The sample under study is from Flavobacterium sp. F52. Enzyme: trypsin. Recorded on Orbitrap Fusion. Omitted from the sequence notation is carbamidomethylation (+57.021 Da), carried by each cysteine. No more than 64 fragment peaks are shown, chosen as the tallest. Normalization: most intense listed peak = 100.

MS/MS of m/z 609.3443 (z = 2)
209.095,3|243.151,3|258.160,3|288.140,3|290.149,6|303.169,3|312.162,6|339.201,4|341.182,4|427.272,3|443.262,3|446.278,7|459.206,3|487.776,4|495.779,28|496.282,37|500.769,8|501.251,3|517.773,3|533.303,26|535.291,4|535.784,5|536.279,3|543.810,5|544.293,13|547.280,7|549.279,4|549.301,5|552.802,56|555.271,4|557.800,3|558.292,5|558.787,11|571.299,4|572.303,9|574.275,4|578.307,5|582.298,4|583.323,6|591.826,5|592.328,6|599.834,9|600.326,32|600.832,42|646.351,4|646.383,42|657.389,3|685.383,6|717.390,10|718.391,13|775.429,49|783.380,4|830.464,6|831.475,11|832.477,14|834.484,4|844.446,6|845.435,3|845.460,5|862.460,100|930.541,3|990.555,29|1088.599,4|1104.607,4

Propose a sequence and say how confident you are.
INKSEISTAVR
Probability correct: 99%

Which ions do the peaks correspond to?
339.201 b3-NH3; 443.262 b4; 446.278 y4; 495.779 y9^2+; 533.303 y5; 544.293 y10-NH3^2+; 552.802 y10^2+; 555.271 b5-NH3; 572.303 b5; 600.832 precursor-NH3^2+; 646.383 y6; 657.389 a6; 685.383 b6; 775.429 y7; 844.446 y8-H2O; 845.435 y8-NH3; 862.460 y8; 990.555 y9; 1104.607 y10

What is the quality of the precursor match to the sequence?
Error -2.9 ppm vs. calculated m/z 609.3461.